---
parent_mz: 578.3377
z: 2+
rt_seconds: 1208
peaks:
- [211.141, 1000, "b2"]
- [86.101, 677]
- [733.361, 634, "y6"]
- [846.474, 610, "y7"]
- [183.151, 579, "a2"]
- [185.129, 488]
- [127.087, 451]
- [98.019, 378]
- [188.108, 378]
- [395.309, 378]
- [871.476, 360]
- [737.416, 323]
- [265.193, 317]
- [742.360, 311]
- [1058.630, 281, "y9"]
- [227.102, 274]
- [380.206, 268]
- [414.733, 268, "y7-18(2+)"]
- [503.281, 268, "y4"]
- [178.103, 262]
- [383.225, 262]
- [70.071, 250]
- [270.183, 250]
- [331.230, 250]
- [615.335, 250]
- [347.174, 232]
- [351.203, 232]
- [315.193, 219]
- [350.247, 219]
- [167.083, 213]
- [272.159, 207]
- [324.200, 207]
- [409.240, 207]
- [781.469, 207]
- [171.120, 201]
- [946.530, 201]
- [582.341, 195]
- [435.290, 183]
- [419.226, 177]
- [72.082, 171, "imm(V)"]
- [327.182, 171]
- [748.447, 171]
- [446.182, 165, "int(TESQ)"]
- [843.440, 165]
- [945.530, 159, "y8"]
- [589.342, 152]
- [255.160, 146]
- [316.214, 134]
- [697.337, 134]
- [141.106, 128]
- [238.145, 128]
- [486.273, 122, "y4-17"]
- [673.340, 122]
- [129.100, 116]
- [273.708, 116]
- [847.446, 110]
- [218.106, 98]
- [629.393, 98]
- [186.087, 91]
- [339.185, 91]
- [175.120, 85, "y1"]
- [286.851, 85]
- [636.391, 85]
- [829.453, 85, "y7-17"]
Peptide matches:
- PLVITESQIR (near certain)
Modified residues: none; Formula: C51H90N14O16; Calculated monoisotopic mass: 1154.6659 Da; Mass error: -4.4 ppm; Share of listed intensity explained: 28%; Bonds covered: 6 of 9; Source protein: Ornithine aminotransferase, mitochondrial (410582, A0A7M7IW91); Position in protein: 465-474; Specificity: one end was not made by the enzyme; Order taken from the database: T5-E6, S7-I9

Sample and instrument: Sample source (organism): Apis mellifera. Conditions of this sample: material: sperm; time: adult male, 2-3 weeks after emergence; method: MudPIT, strong cation exchange then C18, Agilent QTOF. The enzyme used for digestion was trypsin.